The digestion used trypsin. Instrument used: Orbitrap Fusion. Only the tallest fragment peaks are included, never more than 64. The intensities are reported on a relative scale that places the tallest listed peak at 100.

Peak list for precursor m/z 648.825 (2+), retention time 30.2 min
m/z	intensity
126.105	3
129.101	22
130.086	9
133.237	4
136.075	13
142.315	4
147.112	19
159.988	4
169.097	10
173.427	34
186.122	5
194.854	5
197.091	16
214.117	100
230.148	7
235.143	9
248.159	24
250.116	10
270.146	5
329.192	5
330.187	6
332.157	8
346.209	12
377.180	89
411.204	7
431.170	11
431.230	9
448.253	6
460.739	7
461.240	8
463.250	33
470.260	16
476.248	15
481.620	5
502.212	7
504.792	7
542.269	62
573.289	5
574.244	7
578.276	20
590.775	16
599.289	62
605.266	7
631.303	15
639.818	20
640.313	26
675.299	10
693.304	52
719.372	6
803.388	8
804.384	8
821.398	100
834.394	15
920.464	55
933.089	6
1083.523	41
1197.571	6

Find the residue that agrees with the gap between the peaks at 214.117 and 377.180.
Taking the difference yields 163.063, in agreement with tyrosine (Y), residue mass 163.063.

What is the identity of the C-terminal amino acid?
That is lysine (K).

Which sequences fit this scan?
VNYVKDDSQTK (confidence 99%)

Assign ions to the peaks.
214.117 b2
821.398 y7
377.180 b3
599.289 y10++
542.269 y9++
920.464 y8
693.304 y6
1083.523 y9
463.250 y4
640.313 p-NH3++
248.159 y2
129.101 y1-H2O
639.818 p-H2O++
578.276 y5
147.112 y1
590.775 y10-NH3++
197.091 b2-NH3
476.248 b4
834.394 b7
136.075 Imm-Y
675.299 y6-H2O
130.086 y1-NH3
461.240 y8++ 13C
804.384 y7-H2O 13C
803.388 y7-H2O
460.739 y8++
411.204 y7++
230.148 y2-H2O
719.372 b6
448.253 a4
1197.571 y10
186.122 a2

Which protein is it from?
Repeat protein (TIGR02543 family) (ABID13_002739, A0ABV2FYM2, Enterocloster citroniae), residues 1694 to 1704; it is shared, with other genes numbering 2.

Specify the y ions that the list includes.
y1, y2, y4, y5, y6, y7, y8, y9 and y10.

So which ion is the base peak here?
mz=214.117; ion=b2; description=the first 2 residues (VN), charge 1+